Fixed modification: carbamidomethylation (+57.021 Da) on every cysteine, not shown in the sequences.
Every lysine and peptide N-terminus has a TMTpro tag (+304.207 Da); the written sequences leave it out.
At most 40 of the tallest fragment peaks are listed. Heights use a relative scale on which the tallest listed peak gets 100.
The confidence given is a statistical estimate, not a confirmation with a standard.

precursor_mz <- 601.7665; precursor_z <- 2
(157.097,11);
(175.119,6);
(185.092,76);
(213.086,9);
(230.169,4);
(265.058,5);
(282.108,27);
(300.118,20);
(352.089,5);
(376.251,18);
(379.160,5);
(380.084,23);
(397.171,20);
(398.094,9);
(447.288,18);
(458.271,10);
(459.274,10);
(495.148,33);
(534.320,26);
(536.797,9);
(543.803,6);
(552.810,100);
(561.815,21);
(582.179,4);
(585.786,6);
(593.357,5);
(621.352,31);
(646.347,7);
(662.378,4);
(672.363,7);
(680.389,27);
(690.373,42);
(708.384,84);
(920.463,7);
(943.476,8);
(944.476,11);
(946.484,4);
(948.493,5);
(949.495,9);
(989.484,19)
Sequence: AASSSPDS(+79.97)P (99%)
Mods: phosphorylation on S8
Precursor mass error: -0.3 ppm
Share of listed intensity explained: 63%
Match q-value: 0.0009
Protein's organism: Homo sapiens
Stretches of unproven order: S8-P9
Interpreted peaks:
y2-H3PO4 185.092
int. PD 213.086
y2-H2O 265.058
y3-H3PO4 300.118
b1 376.251
y3-H2O 380.084
y4-H3PO4 397.171
y3 398.094
b2 447.288
y4 495.148
b3 534.320
y5 582.179
a4 593.357
b4 621.352
a5 680.389
b5-H2O 690.373
b5 708.384
b7 920.463
b8-H3PO4 989.484

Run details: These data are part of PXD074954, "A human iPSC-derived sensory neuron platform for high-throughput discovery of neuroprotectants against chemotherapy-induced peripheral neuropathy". The sample material stems from Homo sapiens. Sample conditions: run type: fraction series; extract: Fe-NTA phosphopeptide enrichment; fraction: 8. The digest was prepared with trypsin. For these measurements the instrument was Orbitrap Ascend and fragmentation was done by HCD.